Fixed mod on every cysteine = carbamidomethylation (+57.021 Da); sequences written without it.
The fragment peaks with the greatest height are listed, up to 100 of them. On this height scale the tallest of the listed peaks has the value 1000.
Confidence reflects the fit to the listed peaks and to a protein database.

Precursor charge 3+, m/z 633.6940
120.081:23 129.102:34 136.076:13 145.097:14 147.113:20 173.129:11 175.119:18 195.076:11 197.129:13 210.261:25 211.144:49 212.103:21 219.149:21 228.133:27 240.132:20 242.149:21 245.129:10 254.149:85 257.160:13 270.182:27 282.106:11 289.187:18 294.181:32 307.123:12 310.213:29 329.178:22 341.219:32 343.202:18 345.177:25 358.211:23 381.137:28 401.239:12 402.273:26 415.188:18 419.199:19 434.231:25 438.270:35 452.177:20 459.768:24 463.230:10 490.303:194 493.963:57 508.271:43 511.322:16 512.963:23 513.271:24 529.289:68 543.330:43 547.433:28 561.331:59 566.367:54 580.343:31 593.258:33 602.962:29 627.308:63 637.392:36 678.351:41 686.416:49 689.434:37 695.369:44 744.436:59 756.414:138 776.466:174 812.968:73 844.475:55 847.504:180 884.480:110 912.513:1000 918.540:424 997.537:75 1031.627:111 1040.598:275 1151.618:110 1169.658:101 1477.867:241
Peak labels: 147.11 y1, 294.18 y2, 197.13 y3 2+, 490.30 y4, 561.33 y5, 689.43 y6, 776.47 y7, 847.50 y8, 918.54 y9, 459.77 y9 2+, 1031.63 y10, 580.34 y11 2+, 686.42 y13 2+, 212.10 b2, 627.31 b7, 129.10 y1-H2O, 195.08 b2-NH3, 282.11 b3-NH3, 228.13 internal GAV, 341.22 internal VLQ, 358.21 internal AASK, 120.08 Imm-F
Candidates, best first:
1. NPSTGAVLQIAASKAPVFK, probability 99%
Molecular formula: C86H143N23O25
Calculated mass: 1898.0625 Da
Mass error: -1.3 ppm
Bonds covered: 14 of 18
From protein: Uncharacterized protein (CHLRE_06g285401v5, A0A2K3DPX1)
Observed mass: 1898.060 Da
Order taken from the database: N1-P2, S3-A6

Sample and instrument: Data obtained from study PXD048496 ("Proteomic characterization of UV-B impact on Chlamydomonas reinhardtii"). The sample was prepared from Chlamydomonas reinhardtii. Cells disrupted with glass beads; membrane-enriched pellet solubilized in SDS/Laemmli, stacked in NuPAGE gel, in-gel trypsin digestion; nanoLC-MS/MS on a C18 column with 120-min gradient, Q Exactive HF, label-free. Sample details: material: cells, membrane-enriched pellet; treatment: control (UV-B blocked); time: 16 h; medium: High Salt Medium. Protease for the digest: trypsin. Data acquired on Q Exactive HF.